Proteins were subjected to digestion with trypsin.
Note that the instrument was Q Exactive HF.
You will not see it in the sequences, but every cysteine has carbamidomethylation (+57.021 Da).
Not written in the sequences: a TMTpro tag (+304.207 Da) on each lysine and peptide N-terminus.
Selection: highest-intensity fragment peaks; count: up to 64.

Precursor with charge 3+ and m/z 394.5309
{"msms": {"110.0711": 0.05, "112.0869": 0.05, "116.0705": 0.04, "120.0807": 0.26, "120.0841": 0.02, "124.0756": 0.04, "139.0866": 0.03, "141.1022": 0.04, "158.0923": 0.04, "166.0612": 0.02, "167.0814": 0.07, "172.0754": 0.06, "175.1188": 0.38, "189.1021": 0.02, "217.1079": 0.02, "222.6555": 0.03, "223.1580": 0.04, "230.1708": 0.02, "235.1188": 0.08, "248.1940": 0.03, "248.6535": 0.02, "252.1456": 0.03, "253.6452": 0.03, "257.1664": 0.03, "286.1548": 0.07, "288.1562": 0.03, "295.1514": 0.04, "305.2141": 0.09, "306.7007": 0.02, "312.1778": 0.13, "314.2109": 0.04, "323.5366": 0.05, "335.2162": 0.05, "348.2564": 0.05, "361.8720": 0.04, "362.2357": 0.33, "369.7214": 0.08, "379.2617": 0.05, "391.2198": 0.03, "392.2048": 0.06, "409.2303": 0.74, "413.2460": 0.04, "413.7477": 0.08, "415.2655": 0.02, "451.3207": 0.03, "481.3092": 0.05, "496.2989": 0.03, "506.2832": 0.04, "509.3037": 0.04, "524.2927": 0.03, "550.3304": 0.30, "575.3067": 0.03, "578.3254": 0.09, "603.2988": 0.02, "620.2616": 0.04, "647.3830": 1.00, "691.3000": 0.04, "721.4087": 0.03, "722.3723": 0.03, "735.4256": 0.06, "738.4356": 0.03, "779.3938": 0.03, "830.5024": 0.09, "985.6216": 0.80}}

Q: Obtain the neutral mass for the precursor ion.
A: 1180.571 Da, where the mass equals 3 times (m/z − 1.00728).

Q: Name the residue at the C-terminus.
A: Arginine, symbol R.

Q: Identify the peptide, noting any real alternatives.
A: GFS(ph)PPHR (prob. 99%)

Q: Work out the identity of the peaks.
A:
ion	m/z
immonium H	110.0711
immonium R-NH3	112.0869
immonium F	120.0807
y1-NH3	158.0923
y1	175.1188
y4++	253.6452
y5-H3PO4++	288.1562
y2-NH3	295.1514
whole tag	305.2141
y2	312.1778
precursor-H3PO4+++	361.8720
b1	362.2357
y3-H2O	391.2198
y3-NH3	392.2048
y3	409.2303
a2	481.3092
y4	506.2832
b2	509.3037
y5-H3PO4	575.3067
b3-H3PO4	578.3254
y6-H3PO4	722.3723

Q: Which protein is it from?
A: Serine/threonine-protein phosphatase (Ppp3cb, A0A8I6AAD3), residues 460 to 466.

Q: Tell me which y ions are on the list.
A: y1, y2, y3 and y4.

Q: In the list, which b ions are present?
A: b1 and b2.

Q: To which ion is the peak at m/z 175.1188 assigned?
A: m/z: 175.1188 | Ion: y1 | Description: the last residue (R), charge 1+